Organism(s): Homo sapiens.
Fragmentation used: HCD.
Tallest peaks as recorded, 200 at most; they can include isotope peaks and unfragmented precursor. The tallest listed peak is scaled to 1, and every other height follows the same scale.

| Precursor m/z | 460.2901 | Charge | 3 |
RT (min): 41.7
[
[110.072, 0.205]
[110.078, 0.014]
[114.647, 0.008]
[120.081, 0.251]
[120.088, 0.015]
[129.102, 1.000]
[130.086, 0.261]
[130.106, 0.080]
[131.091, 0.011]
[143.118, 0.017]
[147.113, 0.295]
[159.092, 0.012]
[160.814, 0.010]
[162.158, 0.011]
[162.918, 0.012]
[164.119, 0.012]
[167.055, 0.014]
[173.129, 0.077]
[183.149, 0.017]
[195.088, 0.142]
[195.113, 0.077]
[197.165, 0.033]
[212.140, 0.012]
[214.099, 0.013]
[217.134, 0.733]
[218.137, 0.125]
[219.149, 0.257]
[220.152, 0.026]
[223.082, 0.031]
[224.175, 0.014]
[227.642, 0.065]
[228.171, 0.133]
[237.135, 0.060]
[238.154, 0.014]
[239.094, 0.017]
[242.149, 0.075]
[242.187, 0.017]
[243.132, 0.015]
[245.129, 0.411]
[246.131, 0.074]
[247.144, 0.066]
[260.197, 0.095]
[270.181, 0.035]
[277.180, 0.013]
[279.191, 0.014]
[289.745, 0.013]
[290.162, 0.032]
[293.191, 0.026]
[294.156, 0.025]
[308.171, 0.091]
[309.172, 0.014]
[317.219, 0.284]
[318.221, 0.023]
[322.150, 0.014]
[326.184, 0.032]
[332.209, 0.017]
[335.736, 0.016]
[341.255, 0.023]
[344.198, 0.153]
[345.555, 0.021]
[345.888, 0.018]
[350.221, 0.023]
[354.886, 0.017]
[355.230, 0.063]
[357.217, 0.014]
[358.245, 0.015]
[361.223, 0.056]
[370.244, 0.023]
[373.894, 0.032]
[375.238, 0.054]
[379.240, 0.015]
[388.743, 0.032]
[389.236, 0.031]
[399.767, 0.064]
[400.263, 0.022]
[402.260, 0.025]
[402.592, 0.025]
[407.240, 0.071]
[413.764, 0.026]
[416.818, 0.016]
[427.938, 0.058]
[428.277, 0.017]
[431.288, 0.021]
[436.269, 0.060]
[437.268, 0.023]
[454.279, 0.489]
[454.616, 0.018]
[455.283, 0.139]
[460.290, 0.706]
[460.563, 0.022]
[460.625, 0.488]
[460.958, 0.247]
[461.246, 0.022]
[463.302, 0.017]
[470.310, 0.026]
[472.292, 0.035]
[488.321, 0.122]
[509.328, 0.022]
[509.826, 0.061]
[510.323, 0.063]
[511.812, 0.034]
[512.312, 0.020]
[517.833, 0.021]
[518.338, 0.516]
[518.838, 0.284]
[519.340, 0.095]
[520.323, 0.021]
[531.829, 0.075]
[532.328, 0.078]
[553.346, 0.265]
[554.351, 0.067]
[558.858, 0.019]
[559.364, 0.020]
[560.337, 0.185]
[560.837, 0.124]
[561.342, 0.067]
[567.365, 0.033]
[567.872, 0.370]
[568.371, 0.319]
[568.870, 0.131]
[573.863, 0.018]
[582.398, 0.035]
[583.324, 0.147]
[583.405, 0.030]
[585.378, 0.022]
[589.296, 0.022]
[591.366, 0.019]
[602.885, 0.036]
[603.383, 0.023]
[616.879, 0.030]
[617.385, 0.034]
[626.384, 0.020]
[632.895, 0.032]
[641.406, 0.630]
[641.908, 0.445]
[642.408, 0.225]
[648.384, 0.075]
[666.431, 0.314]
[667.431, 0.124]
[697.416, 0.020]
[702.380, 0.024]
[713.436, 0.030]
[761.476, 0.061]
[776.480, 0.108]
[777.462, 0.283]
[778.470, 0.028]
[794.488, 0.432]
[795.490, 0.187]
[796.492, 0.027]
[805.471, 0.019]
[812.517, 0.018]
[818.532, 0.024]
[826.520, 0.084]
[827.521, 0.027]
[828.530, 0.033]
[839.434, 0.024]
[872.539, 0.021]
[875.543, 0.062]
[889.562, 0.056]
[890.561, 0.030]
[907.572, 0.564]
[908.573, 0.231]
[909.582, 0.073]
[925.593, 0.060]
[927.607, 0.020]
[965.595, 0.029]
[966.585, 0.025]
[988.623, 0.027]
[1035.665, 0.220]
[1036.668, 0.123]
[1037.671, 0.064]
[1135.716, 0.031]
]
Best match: PFVKIQLVHGLK (near certain)
Modified residues: none; Formula: C67H111N17O14; Calculated mass: 1377.8496 Da; Mass error: -0.8 ppm; Share of listed intensity explained: 86%; Backbone bonds with an ion: 11 of 11; Protein match: Synaptotagmin-17 (SYT17, Q9BSW7); Residues: 359-370; Protein's organism: Homo sapiens; Precursor neutral mass: 1377.848 Da; Stretches of unproven order: none
Fragment ions: [(110.072, "imm(H)"), (120.081, "imm(F)"), (129.102, "y1-H2O"), (130.086, "y1-NH3"), (130.106, "y1-H2O iso1"), (131.091, "y1-NH3 iso1"), (147.113, "y1"), (195.088, "int HG"), (217.134, "a2"), (218.137, "a2 iso1"), (219.149, "int FV-CO"), (220.152, "int FV-CO iso1"), (227.642, "y4^2"), (228.171, "int VK"), (237.135, "int VH"), (242.149, "int IQ"), (242.187, "y2-H2O"), (245.129, "b2"), (246.131, "b2 iso1"), (247.144, "int FV"), (260.197, "y2"), (277.180, "y5^2"), (293.191, "b5^2"), (294.156, "int VHG"), (308.171, "int HGL"), (309.172, "int HGL iso1"), (317.219, "y3"), (318.221, "y3 iso1"), (326.184, "b3-H2O"), (341.255, "int VKI"), (344.198, "b3"), (350.221, "int LVH"), (357.217, "b6^2"), (370.244, "int KIQ"), (375.238, "int FVK"), (389.236, "y7-NH3^2"), (407.240, "int LVHG"), (413.764, "b7^2"), (427.938, "y11^3"), (436.269, "y4-H2O"), (454.279, "y4"), (455.283, "y4 iso1"), (460.290, "prec^3"), (460.625, "prec^3 iso1"), (460.958, "prec^3 iso2"), (463.302, "b8^2"), (472.292, "b4"), (488.321, "int FVKI"), (509.826, "y9-NH3^2"), (510.323, "y9-NH3^2 iso1"), (518.338, "y9^2"), (518.838, "y9^2 iso1"), (519.340, "y9^2 iso2"), (531.829, "b9^2"), (532.328, "b9^2 iso1"), (553.346, "y5"), (554.351, "y5 iso1"), (559.364, "y10-NH3^2"), (560.337, "b10^2"), (560.837, "b10^2 iso1"), (561.342, "b10^2 iso2"), (567.365, "b5-H2O"), (567.872, "y10^2"), (568.371, "y10^2 iso1"), (568.870, "y10^2 iso2"), (585.378, "b5"), (616.879, "b11^2"), (617.385, "b11^2 iso1"), (632.895, "y11-NH3^2"), (641.406, "y11^2"), (641.908, "y11^2 iso1"), (642.408, "y11^2 iso2"), (666.431, "y6"), (667.431, "y6 iso1"), (713.436, "b6"), (777.462, "y7-NH3"), (778.470, "y7-NH3 iso1"), (794.488, "y7"), (795.490, "y7 iso1"), (796.492, "y7 iso2"), (826.520, "b7"), (827.521, "b7 iso1"), (907.572, "y8"), (908.573, "y8 iso1"), (909.582, "y8 iso2"), (925.593, "b8"), (1035.665, "y9"), (1036.668, "y9 iso1"), (1037.671, "y9 iso2")]